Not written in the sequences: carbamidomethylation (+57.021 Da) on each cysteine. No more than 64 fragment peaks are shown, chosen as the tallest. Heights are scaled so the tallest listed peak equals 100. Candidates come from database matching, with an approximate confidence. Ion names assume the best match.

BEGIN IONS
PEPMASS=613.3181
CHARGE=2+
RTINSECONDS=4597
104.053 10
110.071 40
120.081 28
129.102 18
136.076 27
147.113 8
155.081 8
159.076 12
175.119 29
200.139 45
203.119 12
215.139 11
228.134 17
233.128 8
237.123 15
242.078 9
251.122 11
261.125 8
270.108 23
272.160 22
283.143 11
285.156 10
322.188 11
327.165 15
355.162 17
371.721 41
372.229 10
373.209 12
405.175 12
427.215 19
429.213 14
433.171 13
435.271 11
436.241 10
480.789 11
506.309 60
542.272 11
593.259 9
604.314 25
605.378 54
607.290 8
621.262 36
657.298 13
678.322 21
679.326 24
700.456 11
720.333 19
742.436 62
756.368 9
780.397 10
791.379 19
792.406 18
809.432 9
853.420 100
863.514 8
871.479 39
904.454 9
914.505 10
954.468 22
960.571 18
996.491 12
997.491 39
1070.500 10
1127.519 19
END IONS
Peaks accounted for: y1 (175.119), y4 (542.272), y5 (657.298), y6 (756.368), y7 (853.420), y7 2+ (427.215), y8 (954.468), b2 (159.076), b3 (272.160), b4 (373.209), prec-H2O 2+ (604.314), imm F (120.081), imm Y (136.076)
Best candidate: TGLTPVDYFGR
Confidence in the match: highly likely, 90%
Modified residues: none | Molecular formula: C56H84N14O17 | Calculated monoisotopic mass: 1224.6139 Da | Bonds covered: 7 of 10 | Observed mass: 1224.622 Da

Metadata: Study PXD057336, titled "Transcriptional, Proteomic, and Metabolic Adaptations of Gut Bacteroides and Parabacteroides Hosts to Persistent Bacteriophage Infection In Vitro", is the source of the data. Protease used: trypsin. Spectra from Orbitrap Exploris 480, fragmentation method HCD.